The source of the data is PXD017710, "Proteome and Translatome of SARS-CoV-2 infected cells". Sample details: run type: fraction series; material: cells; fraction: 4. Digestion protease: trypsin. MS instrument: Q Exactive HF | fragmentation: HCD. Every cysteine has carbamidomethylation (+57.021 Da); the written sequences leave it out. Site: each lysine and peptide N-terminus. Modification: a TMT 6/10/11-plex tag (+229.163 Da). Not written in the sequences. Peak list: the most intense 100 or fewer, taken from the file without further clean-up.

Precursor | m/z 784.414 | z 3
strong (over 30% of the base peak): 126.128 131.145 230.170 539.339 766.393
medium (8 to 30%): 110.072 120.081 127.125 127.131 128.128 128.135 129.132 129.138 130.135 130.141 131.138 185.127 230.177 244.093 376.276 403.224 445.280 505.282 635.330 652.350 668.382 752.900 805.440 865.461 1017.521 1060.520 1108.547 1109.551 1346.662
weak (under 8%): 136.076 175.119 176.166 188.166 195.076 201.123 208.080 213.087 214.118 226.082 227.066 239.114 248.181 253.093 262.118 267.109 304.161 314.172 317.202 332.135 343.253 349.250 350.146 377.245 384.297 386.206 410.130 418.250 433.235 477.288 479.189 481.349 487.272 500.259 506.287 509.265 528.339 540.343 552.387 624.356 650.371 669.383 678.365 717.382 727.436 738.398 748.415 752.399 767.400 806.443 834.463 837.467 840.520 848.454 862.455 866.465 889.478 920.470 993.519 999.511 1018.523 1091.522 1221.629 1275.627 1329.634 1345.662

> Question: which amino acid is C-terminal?
That is lysine (K).

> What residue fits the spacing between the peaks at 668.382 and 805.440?
Delta = 137.058; match: histidine (H) (residue mass 137.059).

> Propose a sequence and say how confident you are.
STSFNVQDLLPDHEYK
Match probability: 99%

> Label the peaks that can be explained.
y1 376.28 | y2 539.34 | y3 668.38 | y4 805.44 | y4^2 403.22 | y5 920.47 | y6 1017.52 | y6^2 509.27 | b1 317.20 | b2 418.25 | b3 505.28 | b4 652.35 | b5 766.39 | b6 865.46 | b7 993.52 | b8 1108.55 | b9 1221.63 | y3-H2O 650.37 | y6-H2O 999.51 | y6-H2O^2 500.26 | b3-H2O 487.27 | b8-NH3 1091.52 | a3 477.29 | a4 624.36 | a5 738.40 | a6 837.47 | internal-PD 213.09 | internal-NV 214.12 | internal-HE-CO 239.11 | internal-QD 244.09 | internal-DH 253.09 | internal-FN 262.12 | internal-HE 267.11 | internal-PDH 350.15 | internal-PDHE 479.19 | imm(H) 110.07 | imm(F) 120.08 | imm(Y) 136.08 | whole tag 230.17 | reporter 126.13 | reporter 127.13 | reporter 127.13 | reporter 128.13 | reporter 128.14 | reporter 129.13 | reporter 129.14 | reporter 130.14 | reporter 130.14 | reporter 131.14 | reporter 131.15 | b3 M+1 506.29 | y2 M+1 540.34 | y3 M+1 669.38 | b5 M+1 767.40 | y4 M+1 806.44 | b6 M+1 866.47 | y6 M+1 1018.52 | b8 M+1 1109.55

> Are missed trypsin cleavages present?
No missed cleavages.

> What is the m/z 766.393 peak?
You are looking at b5 at m/z 766.393, which corresponds to the first 5 residues (STSFN), charge 1+.